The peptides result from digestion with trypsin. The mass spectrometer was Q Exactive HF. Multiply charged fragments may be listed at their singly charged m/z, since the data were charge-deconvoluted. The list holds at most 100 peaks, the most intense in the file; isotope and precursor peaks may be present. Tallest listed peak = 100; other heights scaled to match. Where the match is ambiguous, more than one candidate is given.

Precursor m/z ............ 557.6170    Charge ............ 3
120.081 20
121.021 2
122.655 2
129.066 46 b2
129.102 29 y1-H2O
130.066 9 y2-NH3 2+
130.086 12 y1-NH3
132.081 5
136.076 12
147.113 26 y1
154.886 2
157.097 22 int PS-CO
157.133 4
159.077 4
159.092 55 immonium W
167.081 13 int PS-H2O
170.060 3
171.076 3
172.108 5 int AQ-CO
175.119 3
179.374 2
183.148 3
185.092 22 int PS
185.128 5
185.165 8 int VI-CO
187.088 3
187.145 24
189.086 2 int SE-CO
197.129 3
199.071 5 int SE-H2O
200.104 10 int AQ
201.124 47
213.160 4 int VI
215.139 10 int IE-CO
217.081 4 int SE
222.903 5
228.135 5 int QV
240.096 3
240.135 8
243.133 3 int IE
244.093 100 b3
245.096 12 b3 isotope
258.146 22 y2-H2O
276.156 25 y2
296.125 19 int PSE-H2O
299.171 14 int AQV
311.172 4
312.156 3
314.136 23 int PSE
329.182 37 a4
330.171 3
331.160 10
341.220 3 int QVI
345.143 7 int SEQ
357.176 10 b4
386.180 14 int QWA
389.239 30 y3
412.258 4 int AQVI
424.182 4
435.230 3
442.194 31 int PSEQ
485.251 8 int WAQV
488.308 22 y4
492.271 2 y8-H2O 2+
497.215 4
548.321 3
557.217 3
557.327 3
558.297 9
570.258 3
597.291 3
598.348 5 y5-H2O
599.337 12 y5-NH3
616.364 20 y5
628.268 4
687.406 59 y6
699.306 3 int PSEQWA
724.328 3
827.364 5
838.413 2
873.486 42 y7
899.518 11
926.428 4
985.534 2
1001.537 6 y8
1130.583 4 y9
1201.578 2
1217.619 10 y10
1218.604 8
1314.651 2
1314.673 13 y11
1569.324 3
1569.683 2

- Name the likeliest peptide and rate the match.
  GADIPSEQWAQVIEK - 99%

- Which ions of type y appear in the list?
  y1, y2, y3, y4, y5, y6, y7, y8, y9, y10 and y11.